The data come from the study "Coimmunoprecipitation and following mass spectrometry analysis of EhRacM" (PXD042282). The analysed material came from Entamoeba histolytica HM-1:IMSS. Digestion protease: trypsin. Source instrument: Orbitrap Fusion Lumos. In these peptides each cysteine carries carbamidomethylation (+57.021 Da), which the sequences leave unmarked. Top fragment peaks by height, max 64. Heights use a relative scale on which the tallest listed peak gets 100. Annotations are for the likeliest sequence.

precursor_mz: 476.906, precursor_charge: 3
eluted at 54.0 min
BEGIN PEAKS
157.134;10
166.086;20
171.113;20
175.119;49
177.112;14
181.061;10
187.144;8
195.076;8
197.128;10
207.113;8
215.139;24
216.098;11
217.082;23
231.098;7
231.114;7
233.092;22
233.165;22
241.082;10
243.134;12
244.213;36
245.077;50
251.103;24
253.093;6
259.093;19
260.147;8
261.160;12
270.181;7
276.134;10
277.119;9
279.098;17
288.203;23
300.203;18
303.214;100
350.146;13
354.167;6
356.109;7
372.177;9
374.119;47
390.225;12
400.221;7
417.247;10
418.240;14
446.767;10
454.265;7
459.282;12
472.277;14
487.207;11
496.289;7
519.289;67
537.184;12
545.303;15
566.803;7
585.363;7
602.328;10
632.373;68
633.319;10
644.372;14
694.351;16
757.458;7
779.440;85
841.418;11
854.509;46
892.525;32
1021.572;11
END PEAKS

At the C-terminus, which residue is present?
Arginine (R)

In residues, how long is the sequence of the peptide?
11 residues long.

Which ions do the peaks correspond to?
y2 303.214, y6 779.440, y5 632.373, y4 519.289, int. DE 245.077, y1 175.119, int. DEE 374.119, y7 892.525, a2 251.103, int. IT 215.139, int. TD 217.082, int. LF-28 233.165, int. EE 259.093, b2 279.098, y3 418.240, int. EL 243.134, y6(2+) 390.225, int. LF 261.160, b4 537.184, y8 1021.572, int. DEEL 487.207, int. IT-18 197.128, y7(2+) 446.767, y10(2+) 633.319, int. EE-18 241.082, int. EEL 372.177, y4(2+) 260.147, int. IT-28 187.144, int. DEE-18 356.109, int. EE-28 231.098, y9-18(2+) 566.803, int. EEL-18 354.167

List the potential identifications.
- YDEELFITDKR (99%)

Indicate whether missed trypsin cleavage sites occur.
The number of missed sites is 1: after K10.

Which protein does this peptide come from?
Oxysterol binding protein, putative (EHI_074110, C4M300), residues 274 to 284.

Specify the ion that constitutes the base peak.
The signal at m/z 303.214 is annotated y2: the last 2 residues (KR), charge 1+.

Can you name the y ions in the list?
y1, y2, y3, y4, y5, y6, y7, y8 and y10.